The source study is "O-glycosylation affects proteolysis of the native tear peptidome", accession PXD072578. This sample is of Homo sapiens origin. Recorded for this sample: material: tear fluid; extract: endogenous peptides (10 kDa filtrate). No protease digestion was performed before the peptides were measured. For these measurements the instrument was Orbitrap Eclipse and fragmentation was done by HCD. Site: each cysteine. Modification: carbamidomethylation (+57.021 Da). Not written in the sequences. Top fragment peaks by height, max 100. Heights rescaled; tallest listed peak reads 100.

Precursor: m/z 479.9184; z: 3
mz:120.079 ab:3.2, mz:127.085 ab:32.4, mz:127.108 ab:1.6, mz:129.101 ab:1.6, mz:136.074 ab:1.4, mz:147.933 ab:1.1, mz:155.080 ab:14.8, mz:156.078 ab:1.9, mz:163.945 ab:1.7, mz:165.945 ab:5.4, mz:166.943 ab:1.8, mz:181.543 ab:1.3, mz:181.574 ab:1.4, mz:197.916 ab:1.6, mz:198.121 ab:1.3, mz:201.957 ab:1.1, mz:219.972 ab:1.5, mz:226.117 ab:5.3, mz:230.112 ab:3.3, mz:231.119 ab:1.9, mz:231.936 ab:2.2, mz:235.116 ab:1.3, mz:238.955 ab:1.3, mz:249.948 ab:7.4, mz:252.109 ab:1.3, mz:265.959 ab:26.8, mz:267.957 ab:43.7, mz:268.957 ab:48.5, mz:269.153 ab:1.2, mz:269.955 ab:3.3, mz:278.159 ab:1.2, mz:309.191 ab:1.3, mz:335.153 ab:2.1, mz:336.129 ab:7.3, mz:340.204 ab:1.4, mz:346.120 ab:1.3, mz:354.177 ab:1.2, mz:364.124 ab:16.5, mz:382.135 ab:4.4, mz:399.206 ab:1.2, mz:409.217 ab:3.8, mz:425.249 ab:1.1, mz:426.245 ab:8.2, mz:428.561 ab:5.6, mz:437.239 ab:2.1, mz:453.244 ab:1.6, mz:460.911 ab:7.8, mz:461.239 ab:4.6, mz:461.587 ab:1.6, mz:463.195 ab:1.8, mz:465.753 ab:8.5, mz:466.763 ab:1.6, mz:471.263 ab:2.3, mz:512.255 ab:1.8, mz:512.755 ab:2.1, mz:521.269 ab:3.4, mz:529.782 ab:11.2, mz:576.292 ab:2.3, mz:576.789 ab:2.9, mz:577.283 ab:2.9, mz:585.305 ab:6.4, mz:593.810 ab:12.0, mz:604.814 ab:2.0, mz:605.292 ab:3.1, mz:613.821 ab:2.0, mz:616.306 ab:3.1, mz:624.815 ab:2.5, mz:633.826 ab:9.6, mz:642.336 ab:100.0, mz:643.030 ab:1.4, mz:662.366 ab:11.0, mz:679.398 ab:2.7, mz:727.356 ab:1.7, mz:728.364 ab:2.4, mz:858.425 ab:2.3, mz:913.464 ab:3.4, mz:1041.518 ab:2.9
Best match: GPPQQGGHPRPPRG
Estimated probability: 0.99
PTMs: none; Elemental formula: C61H96N24O17; Theoretical neutral mass: 1436.7385 Da; Precursor error: -3.6 ppm; Explained intensity: 51%; Backbone bonds with an ion: 8 of 13; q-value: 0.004; Organism: Homo sapiens; Order not shown by the fragments: G7-H8, P9-R10, P11-G14
Fragment matches: y(12)++ (642.336), a(2)+ (127.085), b(2)+ (155.080), y(11)++ (593.810), y(10)++ (529.782), y(6)-NH3+ (662.366), y(12)-NH3++ (633.826), y(9)++ (465.753), y(4)+ (426.245), y(13)+++ (460.911), y(11)-NH3++ (585.305), y(12)+++ (428.561), int PQ (226.117), y(4)-NH3+ (409.217), y(9)-NH3+ (913.464), y(10)-NH3++ (521.269), y(10)-NH3+ (1041.518), y(6)+ (679.398), y(8)++ (437.239), y(6)++ (340.204), int GGH (252.109), int HP (235.116), int PQ-CO (198.121), int PQQ (354.177)